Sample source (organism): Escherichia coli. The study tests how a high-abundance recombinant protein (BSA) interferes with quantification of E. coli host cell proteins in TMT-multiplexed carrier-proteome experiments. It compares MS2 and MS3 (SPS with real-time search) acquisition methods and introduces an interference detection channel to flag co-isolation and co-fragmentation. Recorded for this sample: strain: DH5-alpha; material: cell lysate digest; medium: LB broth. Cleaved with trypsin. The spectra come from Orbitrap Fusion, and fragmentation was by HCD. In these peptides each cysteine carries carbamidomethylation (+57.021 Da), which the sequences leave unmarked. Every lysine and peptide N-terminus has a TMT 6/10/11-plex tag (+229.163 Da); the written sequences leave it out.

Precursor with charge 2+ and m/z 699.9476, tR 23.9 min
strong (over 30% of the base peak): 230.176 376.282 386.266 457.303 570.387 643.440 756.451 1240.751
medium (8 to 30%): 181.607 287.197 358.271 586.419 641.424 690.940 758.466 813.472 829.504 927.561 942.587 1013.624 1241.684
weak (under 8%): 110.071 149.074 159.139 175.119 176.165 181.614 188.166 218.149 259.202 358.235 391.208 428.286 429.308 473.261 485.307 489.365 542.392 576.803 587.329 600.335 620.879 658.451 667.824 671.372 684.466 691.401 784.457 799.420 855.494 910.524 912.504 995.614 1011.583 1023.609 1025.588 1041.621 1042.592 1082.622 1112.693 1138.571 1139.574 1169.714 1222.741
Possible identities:
1. GVAIADGPLK, 99%
Monoisotopic mass: 1397.8648 Da
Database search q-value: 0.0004
Taxon: Escherichia coli
Order taken from the database: none
Fragment assignments: 376.282 = y1 +K | 489.365 = y2 +L | 586.419 = y3 +P | 643.440 = y4 +G | 758.466 = y5 +D | 829.504 = y6 +A | 942.587 = y7 +I | 1013.624 = y8 +A | 1112.693 = y9 +V | 287.197 = b1 +G | 386.266 = b2 +V | 457.303 = b3 +A | 570.387 = b4 +I | 641.424 = b5 +A | 756.451 = b6 +D | 813.472 = b7 +G | 910.524 = b8 +P | 1023.609 = b9 +L | 995.614 = y8-H2O | 259.202 = a1 | 358.271 = a2 | 429.308 = a3 | 542.392 = a4 | 690.940 = prec-H2O++